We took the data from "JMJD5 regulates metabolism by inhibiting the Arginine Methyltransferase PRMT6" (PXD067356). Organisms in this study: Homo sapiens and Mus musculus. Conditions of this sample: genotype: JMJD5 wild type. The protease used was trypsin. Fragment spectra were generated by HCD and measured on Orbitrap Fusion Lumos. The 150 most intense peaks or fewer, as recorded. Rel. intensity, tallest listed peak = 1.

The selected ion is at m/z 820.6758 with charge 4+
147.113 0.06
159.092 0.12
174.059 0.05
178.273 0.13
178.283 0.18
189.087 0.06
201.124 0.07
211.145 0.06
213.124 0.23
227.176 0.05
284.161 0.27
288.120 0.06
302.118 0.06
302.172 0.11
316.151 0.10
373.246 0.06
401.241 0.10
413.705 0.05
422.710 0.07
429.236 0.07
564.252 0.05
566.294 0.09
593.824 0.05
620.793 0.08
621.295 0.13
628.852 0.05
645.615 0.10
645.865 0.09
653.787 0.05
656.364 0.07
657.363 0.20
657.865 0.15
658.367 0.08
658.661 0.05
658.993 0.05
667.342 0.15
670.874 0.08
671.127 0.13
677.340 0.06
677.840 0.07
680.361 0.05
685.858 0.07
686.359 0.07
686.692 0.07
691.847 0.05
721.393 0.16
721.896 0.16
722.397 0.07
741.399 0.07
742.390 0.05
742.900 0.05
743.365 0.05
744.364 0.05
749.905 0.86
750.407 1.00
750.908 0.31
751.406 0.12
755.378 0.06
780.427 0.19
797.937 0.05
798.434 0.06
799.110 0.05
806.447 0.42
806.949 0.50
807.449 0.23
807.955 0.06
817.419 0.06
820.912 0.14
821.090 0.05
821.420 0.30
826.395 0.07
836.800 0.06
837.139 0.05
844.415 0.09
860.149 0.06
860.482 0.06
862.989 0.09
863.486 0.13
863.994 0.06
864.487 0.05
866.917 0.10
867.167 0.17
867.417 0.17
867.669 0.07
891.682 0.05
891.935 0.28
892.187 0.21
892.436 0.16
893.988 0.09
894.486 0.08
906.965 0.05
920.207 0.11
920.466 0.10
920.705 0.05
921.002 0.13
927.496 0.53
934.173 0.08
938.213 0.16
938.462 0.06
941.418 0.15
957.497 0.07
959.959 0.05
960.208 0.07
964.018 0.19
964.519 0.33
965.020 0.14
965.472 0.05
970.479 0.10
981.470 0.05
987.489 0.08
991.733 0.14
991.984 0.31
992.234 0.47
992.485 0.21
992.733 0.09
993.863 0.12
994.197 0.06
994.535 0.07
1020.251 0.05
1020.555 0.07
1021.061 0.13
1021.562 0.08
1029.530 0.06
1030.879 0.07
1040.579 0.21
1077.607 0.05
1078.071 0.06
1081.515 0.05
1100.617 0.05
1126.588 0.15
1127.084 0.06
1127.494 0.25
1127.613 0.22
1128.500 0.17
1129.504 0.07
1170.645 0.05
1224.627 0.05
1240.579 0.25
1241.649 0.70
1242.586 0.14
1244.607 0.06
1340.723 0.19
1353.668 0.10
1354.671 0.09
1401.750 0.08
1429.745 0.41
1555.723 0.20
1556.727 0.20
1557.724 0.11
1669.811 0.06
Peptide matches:
#1 [Acetyl]-MQSTSNHLWLLSDILGQGATANVFRGRHK - 99%
Modified residues: acetylation on the N-terminus; Error: +0.3 ppm; Share of listed intensity explained: 41%; Backbone bonds with an ion: 14 of 28; Observed mass: 3278.674 Da
Interpreted peaks: 750.407 y14++ M+1 | 749.905 y14++ | 806.949 y15++ M+1 | 806.447 y15++ | 964.519 y26+++ | 750.908 y14++ M+2 | 1240.579 b10+ | 1127.494 b9+ | 807.449 y15++ M+2 | 1555.723 b13+ | 1556.727 b13+ M+1 | 657.363 y12++ | 964.018 y18++ | 780.427 y21+++ | 1128.500 b9+ M+1 | 721.896 y13++ M+1 | 721.393 y13++ | 657.865 y12++ M+1 | 941.418 b8+ | 863.486 y16++ M+1 | 1021.061 y19++ M+1 | 751.406 y14++ M+3 | 159.092 Imm-W | 1557.724 b13+ M+2 | 316.151 internal-LSD | 1353.668 b11+ | 862.989 y16++ | 1354.671 b11+ M+1 | 1021.562 y19++ M+2 | 620.793 b10++ | 658.367 y12++ M+2 | 677.840 b11++ M+1 | 429.236 internal-LLSD | 1020.555 y19++ | 722.397 y13++ M+2 | 1129.504 b9+ M+2 | 826.395 b14-NH3++ | 798.434 y15-NH3++ M+1 | 677.340 b11++ | 807.955 y15++ M+3 | 302.118 b2+ | 863.994 y16++ M+2 | 147.113 y1+ | 564.252 b9++ | 797.937 y15-NH3++ | 628.852 y11++ | 174.059 b1+